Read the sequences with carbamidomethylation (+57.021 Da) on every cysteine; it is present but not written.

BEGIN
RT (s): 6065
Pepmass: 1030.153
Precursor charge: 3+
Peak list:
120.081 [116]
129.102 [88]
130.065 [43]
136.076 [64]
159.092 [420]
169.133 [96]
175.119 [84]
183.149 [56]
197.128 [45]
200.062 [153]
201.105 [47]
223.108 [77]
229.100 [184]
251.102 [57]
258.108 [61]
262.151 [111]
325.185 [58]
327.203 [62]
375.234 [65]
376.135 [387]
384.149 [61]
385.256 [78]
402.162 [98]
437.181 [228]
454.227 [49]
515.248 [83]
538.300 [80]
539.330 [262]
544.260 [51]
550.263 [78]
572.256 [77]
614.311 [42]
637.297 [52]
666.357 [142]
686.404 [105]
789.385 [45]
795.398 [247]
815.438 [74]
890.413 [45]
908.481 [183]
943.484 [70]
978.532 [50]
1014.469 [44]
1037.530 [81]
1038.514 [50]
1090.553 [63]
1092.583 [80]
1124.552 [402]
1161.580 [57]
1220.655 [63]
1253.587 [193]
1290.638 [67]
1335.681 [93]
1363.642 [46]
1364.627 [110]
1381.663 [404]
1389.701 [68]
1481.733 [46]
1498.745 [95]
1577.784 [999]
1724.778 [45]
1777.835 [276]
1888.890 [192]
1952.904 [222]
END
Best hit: SYWLSTTSPIPMM[Oxidation]PVQESEIEQYISR - low / SYWLSTTSPIPM[Oxidation]MPVQESEIEQYISR - very low
Localization is not certain.
Organism: Apis mellifera
Annotation (best match): {"1577.784": "y13+", "159.092": "imm. W", "1381.663": "y11+", "1124.552": "y9+", "376.135": "int PMM[Oxidation]", "795.398": "y6+", "437.181": "b3+", "1952.904": "y16+", "1253.587": "y10+", "229.100": "int PM", "908.481": "y7+", "666.357": "y5+", "262.151": "y2+", "1364.627": "y11-NH3+", "169.133": "int PV-CO", "175.119": "y1+", "1037.530": "y8+", "538.300": "y4+", "550.263": "b4+", "572.256": "int PMM[Oxidation]PV", "223.108": "a2+", "375.234": "y3+", "136.076": "imm. Y", "258.108": "int QE", "325.185": "int PVQ", "251.102": "b2+", "637.297": "b5+", "454.227": "int PVQE", "201.105": "int PM-CO", "1363.642": "y11-H2O+", "197.128": "int PV", "789.385": "y13++"}

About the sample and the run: The material is from Apis mellifera. Enzyme used for proteolysis: trypsin. Data acquired on Q Exactive.